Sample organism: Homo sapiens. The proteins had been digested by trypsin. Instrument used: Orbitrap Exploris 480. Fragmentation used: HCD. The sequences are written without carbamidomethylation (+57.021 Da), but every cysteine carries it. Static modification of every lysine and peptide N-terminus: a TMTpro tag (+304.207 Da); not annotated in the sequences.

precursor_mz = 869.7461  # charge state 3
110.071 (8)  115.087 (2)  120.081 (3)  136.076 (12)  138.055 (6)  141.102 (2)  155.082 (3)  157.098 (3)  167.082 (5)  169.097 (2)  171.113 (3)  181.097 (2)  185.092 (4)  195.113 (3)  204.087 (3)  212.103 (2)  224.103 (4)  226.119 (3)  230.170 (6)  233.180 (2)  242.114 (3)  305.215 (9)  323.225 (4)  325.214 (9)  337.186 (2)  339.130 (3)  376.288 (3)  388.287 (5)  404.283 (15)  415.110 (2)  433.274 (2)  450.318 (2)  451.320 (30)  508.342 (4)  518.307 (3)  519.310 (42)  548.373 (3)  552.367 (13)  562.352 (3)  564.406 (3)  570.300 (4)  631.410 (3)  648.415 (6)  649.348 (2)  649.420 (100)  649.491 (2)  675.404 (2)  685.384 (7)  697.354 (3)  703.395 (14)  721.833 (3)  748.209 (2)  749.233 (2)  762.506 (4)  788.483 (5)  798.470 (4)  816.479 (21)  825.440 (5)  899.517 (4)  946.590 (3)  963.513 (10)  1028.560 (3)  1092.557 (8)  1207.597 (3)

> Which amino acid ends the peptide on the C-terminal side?
Lysine [K].

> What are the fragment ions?
451.320 (y1), 552.367 (y2), 649.420 (y3), 325.214 (y3 2+), 762.506 (y4), 946.590 (y6), 404.283 (b1), 519.310 (b2), 703.395 (b4), 816.479 (b5), 963.513 (b6), 1092.557 (b7), 631.410 (y3-H2O), 685.384 (b4-H2O), 798.470 (b5-H2O), 899.517 (b6-CH4SO), 1028.560 (b7-CH4SO), 376.288 (a1), 675.404 (a4), 788.483 (a5), 155.082 (int. GP), 157.098 (int. PS-CO), 167.082 (int. PS-H2O), 185.092 (int. PS), 224.103 (int. GPS-H2O), 242.114 (int. GPS), 305.215 (cleaved tag)

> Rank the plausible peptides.
VDPSLM[Oxidation]EDS[Phospho]DDGPSLPTK (confidence 85%)

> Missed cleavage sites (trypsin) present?
No.

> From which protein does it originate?
Protein RER1 (RER1, O15258), residues 87 to 104.

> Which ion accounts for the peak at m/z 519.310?
Ion: b2. m/z: 519.310. Corresponds to the first 2 residues (VD), charge 1+.